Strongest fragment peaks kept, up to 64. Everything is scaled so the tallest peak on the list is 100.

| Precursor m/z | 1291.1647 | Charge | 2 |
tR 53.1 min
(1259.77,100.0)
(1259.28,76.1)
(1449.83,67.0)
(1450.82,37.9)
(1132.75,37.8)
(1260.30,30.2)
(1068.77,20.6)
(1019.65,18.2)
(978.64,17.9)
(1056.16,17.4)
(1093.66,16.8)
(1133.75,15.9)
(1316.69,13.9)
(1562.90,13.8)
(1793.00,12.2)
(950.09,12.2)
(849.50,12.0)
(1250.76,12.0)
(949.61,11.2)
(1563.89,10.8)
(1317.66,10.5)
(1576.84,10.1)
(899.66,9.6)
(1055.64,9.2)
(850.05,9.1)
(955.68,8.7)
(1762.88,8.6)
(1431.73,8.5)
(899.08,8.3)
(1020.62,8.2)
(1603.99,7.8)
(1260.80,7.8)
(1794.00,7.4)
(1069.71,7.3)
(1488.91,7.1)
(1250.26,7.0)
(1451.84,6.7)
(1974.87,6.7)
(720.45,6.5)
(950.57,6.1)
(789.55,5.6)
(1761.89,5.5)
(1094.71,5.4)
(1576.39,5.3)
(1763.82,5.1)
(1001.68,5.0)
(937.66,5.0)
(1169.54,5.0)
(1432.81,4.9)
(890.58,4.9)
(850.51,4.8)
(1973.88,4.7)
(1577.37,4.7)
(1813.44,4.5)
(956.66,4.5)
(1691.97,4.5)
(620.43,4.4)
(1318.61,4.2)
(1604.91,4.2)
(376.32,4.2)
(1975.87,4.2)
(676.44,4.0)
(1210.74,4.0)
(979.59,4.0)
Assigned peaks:
| m/z | ion |
|---|---|
| 376.32 | y1 +K[+229.1629] |
| 620.43 | y3 +EN[+0.9840] |
| 978.64 | y7 |
| 1093.66 | y8 +D |
| 1449.83 | y12 |
| 1562.90 | y13 +L |
| 1691.97 | y14 +E |
| 1793.00 | y15 +T |
| 676.44 | b4 |
| 789.55 | b5 +L |
| 890.58 | b6 +T |
| 1019.65 | b7 +E |
| 1132.75 | b8 +L |
| 1316.69 | b10 +PS |
| 1488.91 | b12 +GN[+0.9840] |
| 1603.99 | b13 +D |
| 1431.73 | y12-H2O |
| 1001.68 | b7-H2O |
| 979.59 | y7 M+1 |
| 1020.62 | b7 M+1 |
| 1094.71 | y8 M+1 |
| 1133.75 | b8 M+1 |
| 1317.66 | b10 M+1 |
| 1450.82 | y12 M+1 |
| 1563.89 | y13 M+1 |
| 1604.91 | b13 M+1 |
| 1794.00 | y15 M+1 |
Peptide: [+229.1629]-M[+15.9949]VVTLTELPSGN[+0.9840]DTSGLEN[+0.9840]K[+229.1629]
Conf.: 95%
Precursor error: -3.8 ppm | Share of listed intensity explained: 43% | Bond coverage: 10 of 19 | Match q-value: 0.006 | Observed mass: 2580.315 Da

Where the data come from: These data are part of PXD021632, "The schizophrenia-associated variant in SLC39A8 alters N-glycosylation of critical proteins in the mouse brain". Sample conditions: organism: Mus musculus; material: cerebral cortex; time: adult; extract: N-glycopeptides (HILIC and multi-lectin enrichment, PNGase F deglycosylated); fraction: 8. Protease used: trypsin. Spectra were recorded on Orbitrap Fusion Lumos using CID fragmentation. Fragments were measured at unit resolution, so match them within 0.5 m/z.